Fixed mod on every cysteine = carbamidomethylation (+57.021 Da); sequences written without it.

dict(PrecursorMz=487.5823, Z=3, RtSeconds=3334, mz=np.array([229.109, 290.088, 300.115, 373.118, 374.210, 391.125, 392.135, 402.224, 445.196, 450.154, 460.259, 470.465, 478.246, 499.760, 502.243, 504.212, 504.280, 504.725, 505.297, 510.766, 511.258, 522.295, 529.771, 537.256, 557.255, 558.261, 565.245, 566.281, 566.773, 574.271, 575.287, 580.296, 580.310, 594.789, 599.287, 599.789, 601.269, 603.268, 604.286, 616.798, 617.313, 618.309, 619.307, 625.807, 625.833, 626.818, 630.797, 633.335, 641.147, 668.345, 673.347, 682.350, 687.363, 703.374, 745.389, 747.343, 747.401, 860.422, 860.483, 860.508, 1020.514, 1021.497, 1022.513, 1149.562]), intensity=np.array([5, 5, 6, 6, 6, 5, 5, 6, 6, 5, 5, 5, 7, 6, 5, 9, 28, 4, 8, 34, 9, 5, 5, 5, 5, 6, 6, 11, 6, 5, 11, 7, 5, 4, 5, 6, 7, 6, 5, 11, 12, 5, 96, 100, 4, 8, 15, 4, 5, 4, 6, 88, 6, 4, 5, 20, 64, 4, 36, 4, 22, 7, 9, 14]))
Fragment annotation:
504.28  y4
619.31  y5
747.40  y6
374.21  y6(2+)
860.48  y7
1020.51  y8
510.77  y8(2+)
1149.56  y9
575.29  y9(2+)
625.81  y10(2+)
682.35  y11(2+)
601.27  b5
529.77  b9(2+)
502.24  y8-NH3(2+)
566.28  y9-H2O(2+)
566.77  y9-NH3(2+)
616.80  y10-H2O(2+)
673.35  y11-H2O(2+)
445.20  internal DTVE
504.21  internal LTEC
Best candidate: PLTECLKDTVER [high]
Modified residues: only the fixed ones
Mass error: -6.2 ppm
Bonds covered: 9 of 11
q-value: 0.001
Observed mass: 1459.725 Da
Residues whose order the peaks leave open: V10-R12

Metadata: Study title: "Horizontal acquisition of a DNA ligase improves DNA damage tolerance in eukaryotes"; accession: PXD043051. Sample source (organism): Adineta vaga. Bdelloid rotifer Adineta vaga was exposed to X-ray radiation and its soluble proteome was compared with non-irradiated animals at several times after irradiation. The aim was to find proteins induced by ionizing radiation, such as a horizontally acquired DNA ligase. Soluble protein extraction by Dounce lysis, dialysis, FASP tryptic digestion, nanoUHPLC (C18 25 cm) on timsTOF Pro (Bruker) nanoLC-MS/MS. The peptides result from digestion with trypsin. MS used: timsTOF Pro.